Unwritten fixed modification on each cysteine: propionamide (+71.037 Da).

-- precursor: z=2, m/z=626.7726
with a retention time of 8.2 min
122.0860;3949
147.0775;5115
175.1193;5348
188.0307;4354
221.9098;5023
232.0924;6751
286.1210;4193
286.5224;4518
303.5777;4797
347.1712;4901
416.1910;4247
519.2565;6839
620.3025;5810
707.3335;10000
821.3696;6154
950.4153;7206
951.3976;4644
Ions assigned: y1 +R (175.1193) | y3 +N(deam)G (347.1712) | y5 +AT (519.2565) | y6 +T (620.3025) | y7 +S (707.3335) | y8 +N (821.3696) | y9 +E (950.4153) | b3 +SSG (232.0924) | a2 (147.0775)
Sequences that fit: {"SSGAENSTATN(deam)GR": 0.85}
Elemental formula: C46H77N17O24; Calculated monoisotopic mass: 1251.5327 Da; Precursor mass error: -1.7 ppm; Share of listed intensity explained: 62%; Bonds covered: 8 of 12; Organism: Bos taurus

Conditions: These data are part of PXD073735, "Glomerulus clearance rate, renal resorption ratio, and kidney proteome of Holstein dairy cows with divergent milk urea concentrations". Organism: Bos taurus. Experimental condition: strain: German Holstein; material: kidney cortex and medulla; medium: total mixed ration, 15% crude protein. Digest: trypsin. Instrument of acquisition: Q Exactive HF.